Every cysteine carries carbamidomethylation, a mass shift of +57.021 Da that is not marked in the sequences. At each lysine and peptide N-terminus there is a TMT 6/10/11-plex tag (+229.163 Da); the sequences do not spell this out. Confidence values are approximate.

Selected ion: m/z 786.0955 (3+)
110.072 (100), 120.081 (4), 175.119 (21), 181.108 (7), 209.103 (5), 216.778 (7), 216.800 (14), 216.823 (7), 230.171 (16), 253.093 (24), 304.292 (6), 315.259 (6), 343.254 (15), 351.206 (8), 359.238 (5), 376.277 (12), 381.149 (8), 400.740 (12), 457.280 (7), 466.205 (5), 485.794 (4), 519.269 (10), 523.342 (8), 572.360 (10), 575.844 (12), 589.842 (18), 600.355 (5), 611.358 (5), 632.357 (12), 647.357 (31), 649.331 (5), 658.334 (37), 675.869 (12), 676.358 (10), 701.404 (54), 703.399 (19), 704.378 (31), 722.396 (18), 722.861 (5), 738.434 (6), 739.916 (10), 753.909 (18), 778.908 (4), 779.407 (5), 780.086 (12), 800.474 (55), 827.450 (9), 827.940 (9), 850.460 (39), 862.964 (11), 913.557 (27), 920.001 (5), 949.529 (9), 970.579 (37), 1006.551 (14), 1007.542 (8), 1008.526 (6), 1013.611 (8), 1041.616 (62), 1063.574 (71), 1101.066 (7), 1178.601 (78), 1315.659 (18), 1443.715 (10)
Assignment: ITQEVLGAHDGGVFALCALR, probability 0.99
Modified residues: only the fixed ones
Formula: C101[13C]4H171N28[15N]O30S
Calculated mass: 2355.2572 Da
Mass error: +3.2 ppm
Bond coverage: 17 of 19
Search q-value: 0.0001
Source protein: Echinoderm microtubule-associated protein-like 2 (Eml2, Q6P6T4)
Position in protein: 285-304
Species: Rattus norvegicus
Residues whose order the peaks leave open: T2-Q3, A18-L19
Fragment ions: imm H 110.072; imm F 120.081; y1 175.119; int AH-CO 181.108; int AH 209.103; tag ion 230.171; int HD 253.093; a1 315.259; b1 343.254; y3 359.238; y4 519.269; b3 572.360; b9++ 589.842; y5 632.357; b10++ 647.357; y12-H2O++ 649.331; y12++ 658.334; b11++ 675.869; b4 701.404; y6 703.399; b12++ 704.378; b13++ 753.909; y15++ 778.908; y15++ isotope 779.407; precursor-H2O+++ 780.086; b5 800.474; b14++ 827.450; y7 850.460; b15++ 862.964; b6 913.557; y8 949.529; b7 970.579; y9 1006.551; b8 1041.616; y10 1063.574; y11 1178.601; y12 1315.659; y14 1443.715

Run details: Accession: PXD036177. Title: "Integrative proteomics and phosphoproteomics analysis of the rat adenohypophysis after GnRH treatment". Organism of origin: Rattus norvegicus. The sample: material: adenohypophysis; multiplexed conditions: negative control and GnRH (gonadorelin) treated. Proteins were digested with trypsin. Instrument and fragmentation method: Q Exactive HF, HCD.